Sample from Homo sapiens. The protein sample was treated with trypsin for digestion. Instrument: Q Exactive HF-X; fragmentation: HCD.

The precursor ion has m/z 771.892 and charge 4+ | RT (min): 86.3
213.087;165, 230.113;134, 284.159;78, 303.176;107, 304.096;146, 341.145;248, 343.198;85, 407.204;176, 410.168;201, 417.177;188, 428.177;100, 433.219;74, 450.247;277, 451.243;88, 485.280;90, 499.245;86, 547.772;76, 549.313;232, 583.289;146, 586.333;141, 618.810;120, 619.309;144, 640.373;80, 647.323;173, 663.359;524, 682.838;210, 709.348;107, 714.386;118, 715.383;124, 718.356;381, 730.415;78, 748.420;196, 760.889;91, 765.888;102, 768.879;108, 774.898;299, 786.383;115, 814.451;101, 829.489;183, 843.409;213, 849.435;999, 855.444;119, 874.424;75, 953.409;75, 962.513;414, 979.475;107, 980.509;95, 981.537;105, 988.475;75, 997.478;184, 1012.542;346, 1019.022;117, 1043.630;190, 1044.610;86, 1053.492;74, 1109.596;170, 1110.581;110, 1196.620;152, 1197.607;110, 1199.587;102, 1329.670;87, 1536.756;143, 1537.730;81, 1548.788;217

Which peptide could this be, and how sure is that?
SYRPGPGAGPGPAAGAALPDQSFLWNVFQR
Confidence in the match: 99%
Other candidates: -

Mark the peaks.
213.09  internal-PD
303.18  y(2)
341.15  internal-PDQ
407.20  b(3)
428.18  internal-PDQS
433.22  y(3)-17
450.25  y(3)
499.25  b(11)^2
547.77  b(12)^2
549.31  y(4)
583.29  b(13)^2
618.81  b(14)^2
619.31  b(14)^2+i
647.32  b(15)^2
663.36  y(5)
682.84  b(16)^2
709.35  b(17)-18^2
718.36  b(17)^2
765.89  b(18)-18^2
768.88  y(12)^2
774.90  b(18)^2
786.38  b(8)
843.41  b(9)
849.44  y(6)
962.51  y(7)
979.48  b(11)-18
988.48  b(22)^2
997.48  b(11)
1109.60  y(8)
1196.62  y(9)
1536.76  y(12)
1548.79  b(18)

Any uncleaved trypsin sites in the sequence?
No missed sites.

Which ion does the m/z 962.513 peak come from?
The ion y(7) accounts for m/z 962.513: the last 7 residues (LWNVFQR), charge 1+.